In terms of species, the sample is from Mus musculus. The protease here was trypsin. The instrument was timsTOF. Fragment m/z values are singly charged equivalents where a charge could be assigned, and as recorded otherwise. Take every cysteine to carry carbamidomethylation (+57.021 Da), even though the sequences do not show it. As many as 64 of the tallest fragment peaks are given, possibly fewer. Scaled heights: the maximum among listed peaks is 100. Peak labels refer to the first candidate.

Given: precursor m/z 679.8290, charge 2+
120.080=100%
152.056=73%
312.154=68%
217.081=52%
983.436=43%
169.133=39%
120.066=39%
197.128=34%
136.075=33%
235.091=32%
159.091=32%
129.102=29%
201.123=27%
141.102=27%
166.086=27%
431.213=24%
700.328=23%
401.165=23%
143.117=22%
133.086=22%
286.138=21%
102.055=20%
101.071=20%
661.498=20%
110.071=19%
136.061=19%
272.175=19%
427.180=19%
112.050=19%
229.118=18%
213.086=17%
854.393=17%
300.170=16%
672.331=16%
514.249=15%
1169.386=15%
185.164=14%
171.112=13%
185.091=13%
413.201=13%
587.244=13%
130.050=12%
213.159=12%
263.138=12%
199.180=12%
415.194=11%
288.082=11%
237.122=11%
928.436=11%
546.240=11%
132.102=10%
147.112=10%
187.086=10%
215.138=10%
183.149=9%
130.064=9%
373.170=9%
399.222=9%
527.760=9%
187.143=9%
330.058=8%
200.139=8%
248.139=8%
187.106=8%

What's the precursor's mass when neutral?
1357.643 Da, i.e. (m/z − 1.00728) × 2.

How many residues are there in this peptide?
12 residues in total.

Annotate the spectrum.
y1-H2O	102.055
y1	120.066
Imm-W	159.091
y2-H2O	217.081
y2	235.091
a2	272.175
int DGI	286.138
int DDG	288.082
b2	300.170
int DPV	312.154
int DGII	399.222
int DDGI	401.165
y4-H2O	413.201
b3	415.194
int DPVD	427.180
y4	431.213
y5	546.240
b5	587.244
a6	672.331
b6	700.328
b8	928.436

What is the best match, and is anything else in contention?
LWDDGIIDPVDT, near certain, 99%

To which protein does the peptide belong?
Methylcrotonoyl-CoA carboxylase beta chain, mitochondrial (Mccc2, Q3ULD5), residues 526 to 537.

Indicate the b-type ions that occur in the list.
b2, b3, b5, b6 and b8.

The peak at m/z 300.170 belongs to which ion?
Assignment for m/z 300.170: b2, i.e. the first 2 residues (LW), charge 1+.